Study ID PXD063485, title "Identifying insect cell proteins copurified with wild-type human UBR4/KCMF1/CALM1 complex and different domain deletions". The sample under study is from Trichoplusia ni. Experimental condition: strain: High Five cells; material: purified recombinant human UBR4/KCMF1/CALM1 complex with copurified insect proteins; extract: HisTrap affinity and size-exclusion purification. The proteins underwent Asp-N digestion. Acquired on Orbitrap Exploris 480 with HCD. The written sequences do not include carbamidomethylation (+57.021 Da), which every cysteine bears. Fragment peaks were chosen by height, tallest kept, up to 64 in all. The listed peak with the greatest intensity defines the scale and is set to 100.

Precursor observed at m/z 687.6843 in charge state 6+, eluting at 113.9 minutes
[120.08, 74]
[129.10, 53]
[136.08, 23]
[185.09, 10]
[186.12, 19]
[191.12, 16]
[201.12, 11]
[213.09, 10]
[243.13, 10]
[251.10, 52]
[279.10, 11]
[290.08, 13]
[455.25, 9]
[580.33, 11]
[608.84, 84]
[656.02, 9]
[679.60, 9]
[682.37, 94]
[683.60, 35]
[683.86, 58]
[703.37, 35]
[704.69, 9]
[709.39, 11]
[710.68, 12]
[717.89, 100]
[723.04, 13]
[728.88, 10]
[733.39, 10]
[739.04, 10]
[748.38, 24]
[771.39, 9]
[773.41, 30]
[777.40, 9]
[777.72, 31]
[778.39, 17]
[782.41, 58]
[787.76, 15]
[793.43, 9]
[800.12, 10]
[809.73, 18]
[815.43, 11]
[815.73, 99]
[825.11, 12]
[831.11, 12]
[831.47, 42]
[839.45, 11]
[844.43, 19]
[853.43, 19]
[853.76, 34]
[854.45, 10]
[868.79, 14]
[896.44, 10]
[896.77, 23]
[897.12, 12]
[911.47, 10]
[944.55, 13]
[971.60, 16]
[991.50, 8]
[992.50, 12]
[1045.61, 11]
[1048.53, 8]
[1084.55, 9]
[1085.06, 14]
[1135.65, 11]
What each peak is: {"Imm-F": 120.08, "Imm-Y": 136.08, "GK internal": 186.12, "LS internal": 201.12, "LE internal": 243.13, "a2": 251.10, "b2": 279.10, "y12 3+": 455.25, "y10 2+": 580.33, "y11 2+": 608.84, "y12 2+": 682.37, "y6": 703.37, "b19 3+": 710.68, "y13 2+": 717.89, "b20 3+": 748.38, "y14-H2O 2+": 773.41, "b21 3+": 777.40, "y14 2+": 782.41, "b22 3+": 815.73, "y7": 831.47, "b23 3+": 853.43, "b23 3+ iso1": 853.76, "b24 3+": 896.44, "y8": 944.55, "y9": 1045.61}
Plausible peptides:
1) DYGKDEDSSEALLKKHEALLSDLEAFGNTIKSLREQA (prob. 0.90)
Calculated monoisotopic mass: 4120.0600 Da
Share of listed intensity explained: 60%
Protein match: Spectrin alpha chain isoform X1 (LOC113494614, A0A7E5VKL6)
Organism: Trichoplusia ni
Neutral mass: 4120.062 Da
Order not shown by the fragments: D1-Y2, G3-L19, S32-A37